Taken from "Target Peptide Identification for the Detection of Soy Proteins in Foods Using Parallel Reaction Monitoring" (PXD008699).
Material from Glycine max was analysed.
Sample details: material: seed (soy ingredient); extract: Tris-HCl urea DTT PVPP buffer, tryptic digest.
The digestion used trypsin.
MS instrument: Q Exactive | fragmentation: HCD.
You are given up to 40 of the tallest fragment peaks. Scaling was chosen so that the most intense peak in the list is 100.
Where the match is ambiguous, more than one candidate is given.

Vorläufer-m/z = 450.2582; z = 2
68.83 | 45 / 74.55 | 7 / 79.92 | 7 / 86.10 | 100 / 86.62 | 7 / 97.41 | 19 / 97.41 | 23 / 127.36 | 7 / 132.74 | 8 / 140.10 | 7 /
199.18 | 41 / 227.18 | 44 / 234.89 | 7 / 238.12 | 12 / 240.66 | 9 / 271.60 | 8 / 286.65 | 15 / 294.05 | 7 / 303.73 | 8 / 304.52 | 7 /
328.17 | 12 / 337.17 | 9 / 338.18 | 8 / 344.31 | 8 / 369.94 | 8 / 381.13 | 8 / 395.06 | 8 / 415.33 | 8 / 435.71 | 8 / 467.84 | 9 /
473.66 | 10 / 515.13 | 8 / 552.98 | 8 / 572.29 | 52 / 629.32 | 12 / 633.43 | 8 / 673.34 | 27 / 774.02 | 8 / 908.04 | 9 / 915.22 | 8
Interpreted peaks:
imm(L/I) 86.10
y4 572.29
b2 227.18
a2 199.18
y5 673.34
y4 2+ 286.65
y5-H2O 2+ 328.17
y5 2+ 337.17
y2 338.18
Top hit: LLTPHYR (85%)
PTMs: none; Bonds covered: 3 of 6; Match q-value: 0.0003; Neutral mass: 898.502 Da